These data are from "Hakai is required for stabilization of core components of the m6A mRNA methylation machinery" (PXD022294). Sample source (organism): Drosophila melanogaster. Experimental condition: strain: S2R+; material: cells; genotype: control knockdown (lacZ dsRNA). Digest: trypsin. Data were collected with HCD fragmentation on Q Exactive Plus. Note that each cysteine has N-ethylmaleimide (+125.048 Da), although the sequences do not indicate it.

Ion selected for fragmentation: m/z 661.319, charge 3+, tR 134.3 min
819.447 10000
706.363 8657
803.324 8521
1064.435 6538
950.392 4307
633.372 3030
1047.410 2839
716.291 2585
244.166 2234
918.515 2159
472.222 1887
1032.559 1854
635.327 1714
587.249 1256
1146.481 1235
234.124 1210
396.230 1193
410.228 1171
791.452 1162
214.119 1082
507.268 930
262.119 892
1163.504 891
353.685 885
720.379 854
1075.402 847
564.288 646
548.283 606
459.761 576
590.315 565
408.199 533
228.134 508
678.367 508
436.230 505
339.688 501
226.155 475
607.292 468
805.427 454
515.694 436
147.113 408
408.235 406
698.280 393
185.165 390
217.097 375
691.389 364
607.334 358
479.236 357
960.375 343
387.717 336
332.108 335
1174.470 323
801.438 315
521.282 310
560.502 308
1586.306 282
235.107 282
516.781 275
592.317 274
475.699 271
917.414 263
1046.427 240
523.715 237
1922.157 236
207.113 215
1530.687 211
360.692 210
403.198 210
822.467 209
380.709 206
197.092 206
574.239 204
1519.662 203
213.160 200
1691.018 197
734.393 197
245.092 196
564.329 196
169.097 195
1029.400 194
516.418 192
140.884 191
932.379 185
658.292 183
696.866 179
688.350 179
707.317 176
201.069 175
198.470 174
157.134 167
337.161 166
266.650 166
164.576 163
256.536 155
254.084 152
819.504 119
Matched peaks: 147.113 [y1], 244.166 [y2], 472.222 [y3], 587.249 [y4], 716.291 [y5], 803.324 [y6], 950.392 [y7], 475.699 [y7 2+], 1064.435 [y8], 1163.504 [y9], 228.134 [b2], 436.230 [b4], 507.268 [b5], 564.288 [b6], 635.327 [b7], 706.363 [b8], 353.685 [b8 2+], 819.447 [b9], 410.228 [b9 2+], 918.515 [b10], 459.761 [b10 2+], 1032.559 [b11], 516.781 [b11 2+], 590.315 [b12 2+], 226.155 [y2-H2O], 698.280 [y5-H2O], 932.379 [y7-H2O], 1046.427 [y8-H2O], 1047.410 [y8-NH3], 523.715 [y8-H2O 2+], 1146.481 [y9-NH3], 688.350 [b8-H2O], 801.438 [b9-H2O], 408.235 [a4], 607.334 [a7], 678.367 [a8], 791.452 [a9], 185.165 [LV-CO internal], 207.113 [FS-CO internal], 213.160 [LV internal], 214.119 [VN internal], 217.097 [FS-H2O internal], 234.124 [NF-CO internal], 235.107 [FS internal], 262.119 [NF internal], 332.108 [SED internal], 337.161 [QAH internal], 408.199 [QAHA internal]
Plausible peptides:
#1 VQAHAGAALVNFSEDCPK	99%
Mods: only the fixed ones
Elemental formula: C86H132N24O28S
Calculated monoisotopic mass: 1980.9364 Da
Explained intensity: 81%
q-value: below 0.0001
Neutral mass: 1980.935 Da
Order not shown by the fragments: V1-Q2, A3-H4